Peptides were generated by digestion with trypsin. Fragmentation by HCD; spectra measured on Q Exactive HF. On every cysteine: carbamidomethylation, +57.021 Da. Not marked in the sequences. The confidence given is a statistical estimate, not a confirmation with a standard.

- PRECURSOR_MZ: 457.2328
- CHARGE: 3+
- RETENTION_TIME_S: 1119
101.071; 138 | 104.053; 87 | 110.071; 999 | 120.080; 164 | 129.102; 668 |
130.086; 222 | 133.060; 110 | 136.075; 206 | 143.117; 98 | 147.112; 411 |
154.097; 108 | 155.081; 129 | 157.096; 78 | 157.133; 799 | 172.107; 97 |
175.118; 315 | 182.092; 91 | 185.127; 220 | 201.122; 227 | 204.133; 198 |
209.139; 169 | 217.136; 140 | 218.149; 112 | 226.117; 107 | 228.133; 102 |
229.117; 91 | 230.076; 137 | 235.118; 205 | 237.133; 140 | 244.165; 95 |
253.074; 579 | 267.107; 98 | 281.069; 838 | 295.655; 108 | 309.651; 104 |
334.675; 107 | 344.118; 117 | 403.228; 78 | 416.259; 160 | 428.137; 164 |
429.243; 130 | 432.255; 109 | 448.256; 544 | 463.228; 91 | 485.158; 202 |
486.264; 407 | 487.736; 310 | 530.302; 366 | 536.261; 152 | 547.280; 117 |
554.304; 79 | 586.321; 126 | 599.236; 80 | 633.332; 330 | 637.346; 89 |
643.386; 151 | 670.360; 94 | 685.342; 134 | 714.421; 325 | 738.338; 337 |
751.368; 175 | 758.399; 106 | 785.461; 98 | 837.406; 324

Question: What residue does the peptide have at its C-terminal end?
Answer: Lysine, symbol K.

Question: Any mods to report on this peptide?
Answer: No modifications to list.

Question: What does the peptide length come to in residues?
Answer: Peptide length = 13 residues.

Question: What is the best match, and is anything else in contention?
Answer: ALNPHVGYDNAAK - 99%

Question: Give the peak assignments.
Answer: imm(H) = 110.071 | y1-18 = 129.102 | y1-17 = 130.086 | imm(Y) = 136.075 | y1 = 147.112 | a2 = 157.133 | b2 = 185.127 | y2-17 = 201.122 | y2 = 218.149 | y4 = 403.228 | y9^2+ = 487.736 | y10^2+ = 536.261 | precursor^2+ = 685.342 | y7 = 738.338 | y8 = 837.406

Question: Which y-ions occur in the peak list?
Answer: y1, y2, y4, y7, y8, y9 and y10.